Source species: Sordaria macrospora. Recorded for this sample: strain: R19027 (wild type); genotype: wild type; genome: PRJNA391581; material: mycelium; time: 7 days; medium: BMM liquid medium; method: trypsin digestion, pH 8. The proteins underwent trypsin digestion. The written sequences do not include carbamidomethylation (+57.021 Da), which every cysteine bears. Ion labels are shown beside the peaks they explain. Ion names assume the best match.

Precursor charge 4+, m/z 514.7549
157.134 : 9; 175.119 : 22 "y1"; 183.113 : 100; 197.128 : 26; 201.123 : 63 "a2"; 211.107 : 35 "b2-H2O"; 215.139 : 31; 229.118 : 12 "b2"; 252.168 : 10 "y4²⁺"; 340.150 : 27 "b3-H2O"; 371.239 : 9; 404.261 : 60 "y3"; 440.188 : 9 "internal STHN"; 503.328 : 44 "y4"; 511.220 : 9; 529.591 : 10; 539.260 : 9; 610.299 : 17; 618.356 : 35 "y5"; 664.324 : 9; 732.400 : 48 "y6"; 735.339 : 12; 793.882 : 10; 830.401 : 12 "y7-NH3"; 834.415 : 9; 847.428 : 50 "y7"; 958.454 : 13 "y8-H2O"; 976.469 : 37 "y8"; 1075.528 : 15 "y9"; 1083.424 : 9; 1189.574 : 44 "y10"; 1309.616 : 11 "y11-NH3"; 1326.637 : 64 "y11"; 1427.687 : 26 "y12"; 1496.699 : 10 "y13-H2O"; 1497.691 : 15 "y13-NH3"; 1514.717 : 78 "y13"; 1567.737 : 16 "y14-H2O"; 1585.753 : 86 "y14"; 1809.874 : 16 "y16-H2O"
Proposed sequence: EVELASTHNVEDNDVTKR [0.99]
Mass error: +1.8 ppm | Matched intensity: 76% | Source protein: Tetratricopeptide SHNi-TPR domain-containing protein (SMACR_07816, A0A8S8ZRA2) | Protein positions: 363-380 | Taxon: Sordaria macrospora | Precursor neutral mass: 2054.990 Da | Order not fixed by the main ion series: E1-V2, E3-L4, T16-K17